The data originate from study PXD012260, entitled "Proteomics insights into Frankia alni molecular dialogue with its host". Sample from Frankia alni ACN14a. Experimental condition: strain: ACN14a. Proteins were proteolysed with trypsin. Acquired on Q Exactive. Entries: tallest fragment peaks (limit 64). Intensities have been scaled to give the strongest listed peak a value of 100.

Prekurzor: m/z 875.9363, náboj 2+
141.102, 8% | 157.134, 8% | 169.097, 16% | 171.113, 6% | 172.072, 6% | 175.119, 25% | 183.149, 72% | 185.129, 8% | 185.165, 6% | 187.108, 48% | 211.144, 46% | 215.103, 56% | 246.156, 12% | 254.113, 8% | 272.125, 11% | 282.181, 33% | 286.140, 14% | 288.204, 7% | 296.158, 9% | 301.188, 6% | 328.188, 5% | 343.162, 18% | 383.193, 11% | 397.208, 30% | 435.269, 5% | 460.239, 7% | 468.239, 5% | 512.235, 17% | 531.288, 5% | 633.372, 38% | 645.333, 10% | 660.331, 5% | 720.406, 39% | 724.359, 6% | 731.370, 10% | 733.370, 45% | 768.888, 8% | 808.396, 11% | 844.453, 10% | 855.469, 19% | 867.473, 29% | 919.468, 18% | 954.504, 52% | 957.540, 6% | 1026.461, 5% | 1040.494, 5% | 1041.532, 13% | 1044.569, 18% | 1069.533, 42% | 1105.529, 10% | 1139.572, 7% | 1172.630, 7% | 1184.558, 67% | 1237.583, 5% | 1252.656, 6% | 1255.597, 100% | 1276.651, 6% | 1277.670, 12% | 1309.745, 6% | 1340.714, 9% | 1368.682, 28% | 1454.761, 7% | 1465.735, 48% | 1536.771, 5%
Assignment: DVAPLADDSFSPTFLR
Est. probability: 0.99
Modifications: none; Chemical formula: C79H119N19O26; Error: +0.4 ppm; Share of listed intensity explained: 76%; Bond coverage: 13 of 15; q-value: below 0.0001; Species: Frankia alni
Peaks accounted for:
- internal AP-CO, 141.102
- internal LA-CO, 157.134
- internal AP, 169.097
- internal VA, 171.113
- y1, 175.119
- internal PL-CO, 183.149
- internal LA, 185.129
- a2, 187.108
- internal PL, 211.144
- b2, 215.103
- internal APL, 282.181
- b3, 286.140
- y2, 288.204
- b4, 383.193
- internal PLAD, 397.208
- y3, 435.269
- internal PLADD, 512.235
- y5, 633.372
- y6, 720.406
- y13-H2O 2+, 724.359
- y13 2+, 733.370
- y14 2+, 768.888
- y7, 867.473
- y8, 954.504
- y9, 1069.533
- y10, 1184.558
- y11-H2O, 1237.583
- y11, 1255.597
- y12, 1368.682
- y13, 1465.735
- y14, 1536.771
Looks chimeric with: SGLDPARIDDVIFAESMYGGGDLAR, 3+, precursor 875.75. Ions: y2 246.156, y5 531.288, y7 645.333, y8 808.396, y10 1026.461, b11 1139.572, b12 1252.656